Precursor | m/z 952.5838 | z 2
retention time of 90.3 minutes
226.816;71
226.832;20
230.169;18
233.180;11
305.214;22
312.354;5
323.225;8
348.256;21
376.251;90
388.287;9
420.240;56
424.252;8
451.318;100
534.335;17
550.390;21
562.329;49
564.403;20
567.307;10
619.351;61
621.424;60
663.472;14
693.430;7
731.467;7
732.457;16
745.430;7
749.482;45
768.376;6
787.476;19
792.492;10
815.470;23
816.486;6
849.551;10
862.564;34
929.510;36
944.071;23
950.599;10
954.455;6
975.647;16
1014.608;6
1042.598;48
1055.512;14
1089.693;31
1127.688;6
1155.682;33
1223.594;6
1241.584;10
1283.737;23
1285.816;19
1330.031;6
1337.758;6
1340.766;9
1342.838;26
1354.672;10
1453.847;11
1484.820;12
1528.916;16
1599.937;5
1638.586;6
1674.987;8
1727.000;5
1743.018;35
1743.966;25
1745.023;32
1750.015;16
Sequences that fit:
#1 [+304.2071]-AWGPVNLLQGLK[+304.2071], 99%
Mods: a TMTpro tag on the N-terminus and a TMTpro tag on K12
Precursor mass error: -0.5 ppm
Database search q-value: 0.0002
Protein's organism: Bdellovibrio bacteriovorus
Measured neutral mass: 1903.153 Da
Stretches of unproven order: P4-V5
Annotated peaks:
226.816;71 = ?
226.832;20 = ?
230.169;18 = ?
233.180;11 = ?
305.214;22 = tag ion
312.354;5 = ?
323.225;8 = ?
348.256;21 = a1+
376.251;90 = b1+
388.287;9 = ?
420.240;56 = ?
424.252;8 = internal PVNL
451.318;100 = y1+
534.335;17 = a2+
550.390;21 = ?
562.329;49 = b2+
564.403;20 = y2+
567.307;10 = ?
619.351;61 = b3+
621.424;60 = y3+
663.472;14 = ?
693.430;7 = ?
731.467;7 = y4-H2O+
732.457;16 = y4-NH3+
745.430;7 = ?
749.482;45 = y4+
768.376;6 = ?
787.476;19 = a5+
792.492;10 = ?
815.470;23 = b5+
816.486;6 = ?
849.551;10 = ?
862.564;34 = y5+
929.510;36 = b6+
944.071;23 = parent-NH3++
950.599;10 = ?
954.455;6 = ?
975.647;16 = y6+
1014.608;6 = a7+
1042.598;48 = b7+
1055.512;14 = ?
1089.693;31 = y7+
1127.688;6 = a8+
1155.682;33 = b8+
1223.594;6 = ?
1241.584;10 = ?
1283.737;23 = b9+
1285.816;19 = y9+
1330.031;6 = ?
1337.758;6 = ?
1340.766;9 = b10+
1342.838;26 = y10+
1354.672;10 = ?
1453.847;11 = b11+
1484.820;12 = ?
1528.916;16 = y11+
1599.937;5 = ?
1638.586;6 = ?
1674.987;8 = ?
1727.000;5 = ?
1743.018;35 = ?
1743.966;25 = ?
1745.023;32 = ?
1750.015;16 = ?

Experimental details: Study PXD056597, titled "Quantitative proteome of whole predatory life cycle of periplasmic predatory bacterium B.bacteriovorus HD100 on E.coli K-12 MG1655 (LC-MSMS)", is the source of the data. Species sampled: Bdellovibrio bacteriovorus HD100. The sample: strain: HD100 and K-12 MG1655; material: cell pellet; genotype: wild type; medium: Ca/HEPES buffer. Protein digestion was performed with trypsin. Spectrometer: Orbitrap Fusion Lumos.